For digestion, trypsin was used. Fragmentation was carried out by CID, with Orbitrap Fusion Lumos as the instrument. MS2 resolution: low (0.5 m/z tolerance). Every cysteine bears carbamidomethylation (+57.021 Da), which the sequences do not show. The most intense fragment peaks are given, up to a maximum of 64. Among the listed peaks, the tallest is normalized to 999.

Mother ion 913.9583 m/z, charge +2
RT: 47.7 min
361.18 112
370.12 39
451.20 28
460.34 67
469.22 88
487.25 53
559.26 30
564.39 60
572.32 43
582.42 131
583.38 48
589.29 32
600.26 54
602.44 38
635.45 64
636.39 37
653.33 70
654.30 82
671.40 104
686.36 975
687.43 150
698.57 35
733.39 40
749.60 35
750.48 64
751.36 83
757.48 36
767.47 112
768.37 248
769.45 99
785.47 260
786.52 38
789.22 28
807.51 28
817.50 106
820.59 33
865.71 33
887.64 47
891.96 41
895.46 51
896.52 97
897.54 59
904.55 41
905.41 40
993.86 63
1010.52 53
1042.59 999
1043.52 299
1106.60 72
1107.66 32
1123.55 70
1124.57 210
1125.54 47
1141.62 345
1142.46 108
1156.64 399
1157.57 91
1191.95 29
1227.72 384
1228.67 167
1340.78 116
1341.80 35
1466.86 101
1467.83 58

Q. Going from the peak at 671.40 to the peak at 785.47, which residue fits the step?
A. The two peaks differ by 114.07; this matches asparagine (N), residue mass 114.04.

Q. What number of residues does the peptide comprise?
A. Number of residues: 17.

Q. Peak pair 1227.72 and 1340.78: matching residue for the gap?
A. Peak-to-peak difference 113.06; matches leucine or isoleucine (L/I), residue mass 113.08.

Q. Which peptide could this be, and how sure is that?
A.
1. STINAIANPQMPEVGER, 0.99

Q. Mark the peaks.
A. 361.18 (y3), 460.34 (y4), 589.29 (y5), 686.36 (y6), 817.50 (y7), 1042.59 (y9), 1156.64 (y10), 1227.72 (y11), 1340.78 (y12), 487.25 (b5), 671.40 (b7), 785.47 (b8), 1010.52 (b10), 1141.62 (b11), 1466.86 (b14), 469.22 (b5-H2O), 582.42 (b6-H2O), 654.30 (b7-NH3), 767.47 (b8-H2O), 768.37 (b8-NH3), 1123.55 (b11-H2O), 1124.57 (b11-NH3), 757.48 (a8), 687.43 (y6 13C), 769.45 (b8-NH3 13C), 786.52 (b8 13C), 1043.52 (y9 13C), 1125.54 (b11-NH3 13C), 1142.46 (b11 13C), 1157.57 (y10 13C), 1228.67 (y11 13C), 1341.80 (y12 13C), 1467.83 (b14 13C)

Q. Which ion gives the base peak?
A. What appears at m/z 1042.59 is y9, namely the last 9 residues (PQMPEVGER), charge 1+.

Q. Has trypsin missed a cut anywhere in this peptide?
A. Count: 0.

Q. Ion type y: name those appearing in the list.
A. y3, y4, y5, y6, y7, y9, y10, y11 and y12.